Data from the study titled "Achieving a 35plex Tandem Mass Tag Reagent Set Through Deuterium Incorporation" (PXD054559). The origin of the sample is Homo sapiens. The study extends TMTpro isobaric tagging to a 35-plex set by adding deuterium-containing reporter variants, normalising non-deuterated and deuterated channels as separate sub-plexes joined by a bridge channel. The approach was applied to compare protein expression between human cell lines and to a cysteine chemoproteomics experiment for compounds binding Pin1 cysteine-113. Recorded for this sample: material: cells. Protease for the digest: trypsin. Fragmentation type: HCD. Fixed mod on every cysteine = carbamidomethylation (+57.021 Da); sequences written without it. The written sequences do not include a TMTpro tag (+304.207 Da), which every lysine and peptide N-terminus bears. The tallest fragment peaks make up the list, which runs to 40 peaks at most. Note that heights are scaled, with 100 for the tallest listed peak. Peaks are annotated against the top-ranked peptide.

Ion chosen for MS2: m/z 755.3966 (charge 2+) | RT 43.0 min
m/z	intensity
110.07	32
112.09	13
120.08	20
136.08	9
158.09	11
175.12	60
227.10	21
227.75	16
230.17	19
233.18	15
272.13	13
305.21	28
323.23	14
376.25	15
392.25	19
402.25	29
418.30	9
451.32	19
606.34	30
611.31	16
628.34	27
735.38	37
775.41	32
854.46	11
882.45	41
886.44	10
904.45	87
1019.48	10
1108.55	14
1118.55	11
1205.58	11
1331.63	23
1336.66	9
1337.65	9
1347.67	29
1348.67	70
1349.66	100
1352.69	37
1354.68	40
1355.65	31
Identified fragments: 175.12 = y1 +R, 402.25 = y3 +IN, 628.34 = y5 +PE, 775.41 = y6 +F, 904.45 = y7 +E, 1019.48 = y8 +D, 1118.55 = y9 +V, 392.25 = b1 +S, 606.34 = b3 +VD, 735.38 = b4 +E, 882.45 = b5 +F, 1108.55 = b7 +PE, 158.09 = y1-NH3, 272.13 = y2-NH3, 611.31 = y5-NH3, 886.44 = y7-H2O, 227.10 = int(PE), 112.09 = immonium R-NH3, 120.08 = immonium F, 305.21 = intact tag
Leading candidate: SVDEFPEINR, 0.99
Theoretical neutral mass: 1508.7796 Da
Matched intensity: 51%
Bonds covered: 7 of 9
From protein: GATOR1 complex protein DEPDC5 (DEPDC5, O75140)
Neutral mass: 1508.779 Da
Residues whose order the peaks leave open: P6-E7, I8-N9